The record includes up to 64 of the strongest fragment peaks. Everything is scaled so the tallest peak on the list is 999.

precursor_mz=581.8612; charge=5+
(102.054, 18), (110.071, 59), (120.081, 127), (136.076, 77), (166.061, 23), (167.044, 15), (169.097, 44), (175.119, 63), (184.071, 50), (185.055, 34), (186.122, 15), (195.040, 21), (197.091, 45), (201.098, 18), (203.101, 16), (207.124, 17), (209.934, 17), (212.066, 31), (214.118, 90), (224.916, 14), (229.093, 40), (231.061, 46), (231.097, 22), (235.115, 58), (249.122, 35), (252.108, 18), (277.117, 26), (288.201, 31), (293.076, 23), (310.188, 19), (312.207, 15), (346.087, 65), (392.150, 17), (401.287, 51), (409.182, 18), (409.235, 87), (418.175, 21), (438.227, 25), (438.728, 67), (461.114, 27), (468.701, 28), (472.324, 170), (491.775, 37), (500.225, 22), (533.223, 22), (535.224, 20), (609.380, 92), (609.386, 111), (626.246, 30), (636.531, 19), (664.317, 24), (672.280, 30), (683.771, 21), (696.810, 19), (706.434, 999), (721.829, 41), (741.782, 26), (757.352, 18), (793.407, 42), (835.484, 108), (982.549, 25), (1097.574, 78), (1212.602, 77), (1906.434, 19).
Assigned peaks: y1 = 175.119; y2 = 288.201; y3 = 401.287; y4 = 472.324; y5 = 609.386; y6 = 706.434; y7 = 835.484; y8 = 982.549; y8++ = 491.775; y9 = 1097.574; y10 = 1212.602; y11++ = 664.317; y12++ = 721.829; y13++ = 757.352; b2 = 214.118; b9++ = 500.225; b12++ = 696.810; y7-H2O++ = 409.235; b2-NH3 = 197.091; a2 = 186.122; int(NN-CO) = 201.098; int(TE-CO) = 203.101; int(NN) = 229.093; int(DD) = 231.061; int(TE) = 231.097; int(FE-CO) = 249.122; int(NH) = 252.108; int(FE) = 277.117; int(DDD) = 346.087; int(DDDD) = 461.114; int(PDNHA) = 535.224; int(PDNHAH) = 672.280; immonium E = 102.054; immonium H = 110.071; immonium F = 120.081; immonium Y = 136.076
Top hit: VNNPDNHAHYTEADDDDFEPHAIIR, probability 0.99
Mods: none
Theoretical neutral mass: 2904.2699 Da
Error: -0.1 ppm
Share of listed intensity explained: 77%
Bond coverage: 15 of 24
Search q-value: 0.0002
Order not shown by the fragments: V1-N2, N3-H9, Y10-E12

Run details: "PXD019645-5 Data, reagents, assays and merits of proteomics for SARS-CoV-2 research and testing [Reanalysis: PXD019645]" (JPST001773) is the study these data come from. The peptides result from digestion with trypsin. The instrument was Orbitrap Fusion Lumos.